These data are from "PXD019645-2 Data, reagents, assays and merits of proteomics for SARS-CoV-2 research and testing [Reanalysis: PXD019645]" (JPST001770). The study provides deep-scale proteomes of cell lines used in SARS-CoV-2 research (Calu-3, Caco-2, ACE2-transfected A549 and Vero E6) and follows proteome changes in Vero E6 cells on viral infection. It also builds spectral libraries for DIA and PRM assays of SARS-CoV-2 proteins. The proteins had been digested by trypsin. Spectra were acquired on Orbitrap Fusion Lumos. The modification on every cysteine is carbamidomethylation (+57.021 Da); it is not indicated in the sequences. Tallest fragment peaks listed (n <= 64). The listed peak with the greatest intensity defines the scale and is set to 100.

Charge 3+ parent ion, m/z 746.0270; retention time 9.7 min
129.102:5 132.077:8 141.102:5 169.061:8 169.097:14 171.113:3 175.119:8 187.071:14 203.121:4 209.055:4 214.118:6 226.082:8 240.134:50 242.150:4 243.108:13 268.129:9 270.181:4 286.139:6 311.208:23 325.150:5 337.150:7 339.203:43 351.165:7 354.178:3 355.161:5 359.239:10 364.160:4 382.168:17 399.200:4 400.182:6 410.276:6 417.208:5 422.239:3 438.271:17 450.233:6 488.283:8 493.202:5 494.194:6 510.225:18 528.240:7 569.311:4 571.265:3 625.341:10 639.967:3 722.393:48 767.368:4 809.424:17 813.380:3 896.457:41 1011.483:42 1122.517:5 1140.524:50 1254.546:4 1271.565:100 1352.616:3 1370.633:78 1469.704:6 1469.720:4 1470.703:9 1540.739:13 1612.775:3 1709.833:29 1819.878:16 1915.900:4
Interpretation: EGVNQPAAVVMEDSSPHEALR (99%)
PTMs: none; Formula: C93H150N28O34S; Precursor mass error: +0.1 ppm; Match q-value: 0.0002; Measured neutral mass: 2235.059 Da
Annotated peaks:
  141.102 int(PA-CO)
  169.061 b2-H2O
  169.097 int(PA)
  171.113 int(AV)
  175.119 y1
  187.071 b2
  214.118 int(VN)
  240.134 int(PAA)
  242.150 int(AAV)
  243.108 int(NQ)
  268.129 b3-H2O
  270.181 int(AVV)
  286.139 b3
  339.203 int(PAAV)
  359.239 y3
  364.160 int(PHE)
  382.168 b4-H2O
  399.200 int(GVNQ)
  400.182 b4
  438.271 int(PAAVV)
  488.283 y4
  510.225 b5-H2O
  528.240 b5
  569.311 int(PAAVVM)
  625.341 y5
  722.393 y6
  767.368 b8
  809.424 y7
  896.457 y8
  1011.483 y9
  1122.517 y10-H2O
  1140.524 y10
  1254.546 y11-NH3
  1271.565 y11
  1352.616 y12-H2O
  1370.633 y12
  1469.704 y13
  1470.703 y13 isotope
  1540.739 y14